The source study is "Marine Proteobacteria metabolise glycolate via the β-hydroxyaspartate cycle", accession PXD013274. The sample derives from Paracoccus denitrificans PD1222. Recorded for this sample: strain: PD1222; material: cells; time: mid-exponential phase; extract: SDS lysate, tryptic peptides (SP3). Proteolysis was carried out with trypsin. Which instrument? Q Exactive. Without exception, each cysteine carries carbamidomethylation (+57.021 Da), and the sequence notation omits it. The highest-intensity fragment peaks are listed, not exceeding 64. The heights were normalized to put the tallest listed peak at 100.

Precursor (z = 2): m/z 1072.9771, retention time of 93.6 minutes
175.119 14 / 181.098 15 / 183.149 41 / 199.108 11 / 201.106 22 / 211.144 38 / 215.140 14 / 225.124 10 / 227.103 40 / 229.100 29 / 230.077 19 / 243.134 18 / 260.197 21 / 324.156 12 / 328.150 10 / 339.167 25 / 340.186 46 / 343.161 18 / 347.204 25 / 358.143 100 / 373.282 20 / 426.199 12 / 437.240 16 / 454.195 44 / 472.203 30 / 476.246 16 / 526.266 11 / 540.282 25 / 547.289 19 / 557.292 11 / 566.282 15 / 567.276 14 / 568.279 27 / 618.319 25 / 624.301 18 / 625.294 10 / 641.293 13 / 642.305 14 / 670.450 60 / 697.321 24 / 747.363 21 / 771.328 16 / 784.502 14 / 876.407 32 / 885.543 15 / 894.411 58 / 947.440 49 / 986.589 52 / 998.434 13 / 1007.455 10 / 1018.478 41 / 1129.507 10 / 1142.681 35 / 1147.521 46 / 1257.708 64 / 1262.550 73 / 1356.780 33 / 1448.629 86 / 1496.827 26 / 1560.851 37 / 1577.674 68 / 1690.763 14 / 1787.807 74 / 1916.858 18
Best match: MPEPIEWDEAAEEAAEATR, probability 99%
Elemental formula: C91H137N23O35S; Mass error: +1.3 ppm; Intensity explained: 65%; Cleavages seen: 17 of 18; Organism: Paracoccus denitrificans; Residues the ladder does not order: A17-T18
Fragment ions:
y1+ 175.119
int PI-CO 183.149
int PE-CO 199.108
a2+ 201.106
int PI 211.144
int PE 227.103
b2+ 229.100
int PEP 324.156
int EPI 340.186
int AAEA 343.161
y3+ 347.204
b3+ 358.143
int PEPI 437.240
y4+ 476.246
int PIEW 526.266
a5+ 540.282
y5+ 547.289
int PEPIE 566.282
b5+ 568.279
y6+ 618.319
int PIEWD 641.293
b6+ 697.321
y7+ 747.363
y8+ 876.407
y16++ 894.411
y9+ 947.440
b8+ 998.434
y18++ 1007.455
y10+ 1018.478
y11-H2O+ 1129.507
y11+ 1147.521
y12+ 1262.550
y13+ 1448.629
y14+ 1577.674
y15+ 1690.763
y16+ 1787.807
y17+ 1916.858
Apparently also in the isolation window: ELNDLGM(+15.99)VDGVTTNPSLILK (2+), giving b2+ 243.134, y2+ 260.197, y3+ 373.282, b4+ 472.203, b6+ 642.305, y6+ 670.450, y8+ 885.543, y9+ 986.589, y11+ 1142.681, y12+ 1257.708, y13+ 1356.780